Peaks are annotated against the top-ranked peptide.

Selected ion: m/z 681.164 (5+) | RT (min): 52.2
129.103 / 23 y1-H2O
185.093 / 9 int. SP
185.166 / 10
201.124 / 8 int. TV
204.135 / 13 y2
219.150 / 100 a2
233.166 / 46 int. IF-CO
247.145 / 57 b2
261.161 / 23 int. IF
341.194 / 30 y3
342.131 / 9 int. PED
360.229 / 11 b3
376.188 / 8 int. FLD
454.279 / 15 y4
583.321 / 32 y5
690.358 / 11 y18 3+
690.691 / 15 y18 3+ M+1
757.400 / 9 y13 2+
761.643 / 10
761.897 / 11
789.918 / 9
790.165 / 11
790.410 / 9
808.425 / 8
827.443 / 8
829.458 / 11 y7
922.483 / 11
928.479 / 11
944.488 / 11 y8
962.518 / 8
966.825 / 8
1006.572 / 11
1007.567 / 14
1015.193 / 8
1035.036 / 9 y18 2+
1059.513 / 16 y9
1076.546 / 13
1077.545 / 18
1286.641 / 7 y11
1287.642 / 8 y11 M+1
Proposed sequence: FVIFLDVKHFSPEDLTVKVQDDFVEIHGK (high, 90%)
Modified residues: none; Calculated mass: 3400.7707 Da; Explained intensity: 73%; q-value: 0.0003; Protein match: Alpha-crystallin A chain (CRYAA, P02489); Location: 71-99; Neutral mass: 3400.784 Da; Order taken from the database: F1-V2, F4-S11, P12-T16, V17-K18, V19-Q20, F23-V24, G28-K29

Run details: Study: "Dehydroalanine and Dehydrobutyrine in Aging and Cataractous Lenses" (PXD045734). Derived from Homo sapiens. Digestion enzyme: trypsin. The instrument was Q Exactive, and the fragmentation method was HCD.